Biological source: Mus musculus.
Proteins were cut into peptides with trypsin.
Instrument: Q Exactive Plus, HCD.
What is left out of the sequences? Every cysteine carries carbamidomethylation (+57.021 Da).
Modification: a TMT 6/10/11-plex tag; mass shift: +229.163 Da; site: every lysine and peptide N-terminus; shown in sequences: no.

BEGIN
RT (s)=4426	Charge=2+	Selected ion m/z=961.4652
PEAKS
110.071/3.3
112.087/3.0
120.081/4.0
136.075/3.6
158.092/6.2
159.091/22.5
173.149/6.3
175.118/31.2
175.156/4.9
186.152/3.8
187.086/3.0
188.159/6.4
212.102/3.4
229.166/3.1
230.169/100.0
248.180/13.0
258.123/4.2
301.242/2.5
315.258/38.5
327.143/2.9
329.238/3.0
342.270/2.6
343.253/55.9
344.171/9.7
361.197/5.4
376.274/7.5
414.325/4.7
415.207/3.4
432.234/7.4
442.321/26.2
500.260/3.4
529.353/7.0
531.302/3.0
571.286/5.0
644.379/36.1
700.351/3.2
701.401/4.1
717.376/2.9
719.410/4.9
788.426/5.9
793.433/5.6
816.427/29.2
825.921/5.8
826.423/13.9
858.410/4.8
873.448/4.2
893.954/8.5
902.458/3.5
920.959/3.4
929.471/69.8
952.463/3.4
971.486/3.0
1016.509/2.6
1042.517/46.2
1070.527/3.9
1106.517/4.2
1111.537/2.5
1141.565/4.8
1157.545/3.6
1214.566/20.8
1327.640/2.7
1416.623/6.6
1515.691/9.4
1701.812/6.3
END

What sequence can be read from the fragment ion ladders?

Precursor neutral mass is 1920.916 Da (m/z 961.4652, charge state 2+).

y-ion series, C-terminus onward, starting at 19.018 (water plus a proton):
y1 175.118: +156.100 = R
y2 361.197: +186.079 = W
y3 432.234: +71.037 = A
y4 531.302: +99.068 = V
y5 717.376: +186.074 = W
y7 902.458: +185.082 = a mass that would fit A + N, or G + Q
y9 1106.517: +204.059 = a mass that would fit G + M(+15.99)
Spacing between the final y ion and MH+: 815.41 = a stretch that the mass alone does not identify

Reading the b ions from the N-terminus, with a proton (1.007) as the start:
b1 343.253: +342.246 = L/I with the terminal +229.16
b2 442.321: +99.068 = V
b3 529.353: +87.032 = S
b4 644.379: +115.026 = D
b5 701.401: +57.022 = G
b6 816.427: +115.026 = possibly D
b7 873.448: +57.021 = G

Across the two ladders, b 873.448 to the complement of y 902.458: 147.02 = M(+15.99)

Result: LVSDG[gap 115.026]GM(+15.99)[gap 185.082]WVAWR, incomplete where a mass is shown. Any L could be I.

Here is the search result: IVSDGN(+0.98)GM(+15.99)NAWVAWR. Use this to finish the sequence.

115.026: N(+0.98), 115.027 by calculation
185.082: NA, 185.080 by calculation
Whole peptide: calculated 1920.936 Da, measured 1920.916.

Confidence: secure, 99%
What each peak is: 112.087 = imm. R-NH3 | 158.092 = y1-NH3+ | 159.091 = imm. W | 175.118 = y1+ | 230.169 = whole tag | 258.123 = internal AW | 315.258 = a1+ | 343.253 = b1+ | 344.171 = y2-NH3+ | 361.197 = y2+ | 414.325 = a2+ | 415.207 = y3-NH3+ | 432.234 = y3+ | 442.321 = b2+ | 529.353 = b3+ | 531.302 = y4+ | 644.379 = b4+ | 700.351 = y5-NH3+ | 701.401 = b5+ | 717.376 = y5+ | 816.427 = b6+ | 873.448 = b7+ | 902.458 = y7+ | 929.471 = precursor-CH4SO++ | 952.463 = precursor-H2O++ | 1042.517 = y9-CH4SO+ | 1070.527 = b9-CH4SO+ | 1106.517 = y9+ | 1141.565 = b10-CH4SO+ | 1157.545 = y10-CH4SO+ | 1214.566 = y11-CH4SO+ | 1327.640 = b11-CH4SO+ | 1416.623 = y13-CH4SO+ | 1515.691 = y14-CH4SO+